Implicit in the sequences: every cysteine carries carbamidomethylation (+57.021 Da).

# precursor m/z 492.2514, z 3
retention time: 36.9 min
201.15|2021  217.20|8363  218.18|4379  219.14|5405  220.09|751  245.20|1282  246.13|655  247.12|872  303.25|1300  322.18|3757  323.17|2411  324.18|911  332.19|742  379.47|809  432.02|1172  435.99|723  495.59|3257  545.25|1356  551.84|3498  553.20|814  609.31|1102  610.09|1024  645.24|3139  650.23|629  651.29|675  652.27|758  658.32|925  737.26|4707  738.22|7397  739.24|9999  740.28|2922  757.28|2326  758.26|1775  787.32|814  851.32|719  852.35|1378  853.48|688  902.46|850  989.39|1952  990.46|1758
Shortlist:
1. DAADISDELLEKR (99%)
Modifications: none; Monoisotopic mass: 1473.7311 Da; Matched intensity: 22%; Bond coverage: 11 of 12; Order not fixed by the main ion series: D1-A2
Peak annotations:
201.15|2021(unknown)  217.20|8363(unknown)  218.18|4379(unknown)  219.14|5405(unknown)  220.09|751(unknown)  245.20|1282(unknown)  246.13|655(unknown)  247.12|872(unknown)  303.25|1300(y2)  322.18|3757(unknown)  323.17|2411(unknown)  324.18|911(unknown)  332.19|742(unknown)  379.47|809(unknown)  432.02|1172(y3)  435.99|723(unknown)  495.59|3257(y8²⁺)  545.25|1356(y4)  551.84|3498(y9²⁺)  553.20|814(unknown)  609.31|1102(y10²⁺)  610.09|1024(unknown)  645.24|3139(y11²⁺)  650.23|629(unknown)  651.29|675(b12²⁺)  652.27|758(unknown)  658.32|925(y5)  737.26|4707(unknown)  738.22|7397(unknown)  739.24|9999(unknown)  740.28|2922(unknown)  757.28|2326(unknown)  758.26|1775(unknown)  787.32|814(y6)  851.32|719(unknown)  852.35|1378(unknown)  853.48|688(unknown)  902.46|850(y7)  989.39|1952(y8)  990.46|1758(unknown)

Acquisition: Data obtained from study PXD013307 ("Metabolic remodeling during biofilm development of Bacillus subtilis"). Derived from Bacillus subtilis subsp. subtilis NCIB 3610 = ATCC 6051 = DSM 10. Experimental condition: strain: NCIB 3610; material: pellicle biofilm cells; time: 32 h. The protease used was trypsin. Tandem mass spectra were obtained by HCD. MS2 resolution: low (0.5 m/z tolerance).